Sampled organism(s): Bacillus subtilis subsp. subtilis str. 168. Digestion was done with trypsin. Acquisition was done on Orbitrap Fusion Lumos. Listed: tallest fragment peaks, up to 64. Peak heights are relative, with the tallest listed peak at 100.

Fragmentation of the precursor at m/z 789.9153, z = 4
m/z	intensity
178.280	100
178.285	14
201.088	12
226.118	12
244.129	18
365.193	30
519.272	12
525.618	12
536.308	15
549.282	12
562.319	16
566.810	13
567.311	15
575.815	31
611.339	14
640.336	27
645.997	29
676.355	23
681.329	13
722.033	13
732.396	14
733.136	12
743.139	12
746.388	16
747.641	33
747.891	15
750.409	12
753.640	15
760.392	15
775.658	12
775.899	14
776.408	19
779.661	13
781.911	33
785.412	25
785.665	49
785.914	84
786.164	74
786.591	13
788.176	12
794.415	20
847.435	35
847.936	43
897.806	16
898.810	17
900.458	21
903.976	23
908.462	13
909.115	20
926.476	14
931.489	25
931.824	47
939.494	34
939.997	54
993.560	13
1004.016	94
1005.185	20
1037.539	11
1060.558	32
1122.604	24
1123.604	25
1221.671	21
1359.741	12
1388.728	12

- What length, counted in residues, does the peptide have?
  29 residues in total.

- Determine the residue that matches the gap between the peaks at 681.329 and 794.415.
  The observed gap, 113.086, agrees with the residue mass of leucine or isoleucine (L/I), 113.084.

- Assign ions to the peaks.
  - y17^2, 1004.016
- precursor-17^4 iso1, 785.914
- precursor-17^4 iso2, 786.164
- y16^2 iso1, 939.997
- precursor-17^4, 785.665
- y25^3 iso1, 931.824
- y14^2 iso1, 847.936
- y14^2, 847.435
- y16^2, 939.494
- y13^2, 781.911
- y18^2, 1060.558
- b12^2, 575.815
- b4, 365.193
- b19^3, 645.997
- b13^2, 640.336
- y9 iso1, 1123.604
- precursor-18^4, 785.412
- y25^3, 931.489
- y9, 1122.604
- y15^2, 903.976
- y10, 1221.671
- b9, 794.415
- b9-18, 776.408
- internal DK, 244.129
- y24^3, 897.806
- b12-18^2 iso1, 567.311
- y4, 536.308
- y10^2, 611.339
- b15^2, 732.396
- b12-18^2, 566.810
- b21^3, 722.033
- y8, 993.560
- b8, 681.329
- b11^2, 519.272
- internal EA, 201.088
- y28^4, 775.658
- y26^4, 733.136
- b11, 1037.539

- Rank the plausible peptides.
  GLGHTGGTIDKLEAIMGFHVELTKDEFIK
Certainty: 99%
Not ruled out: none found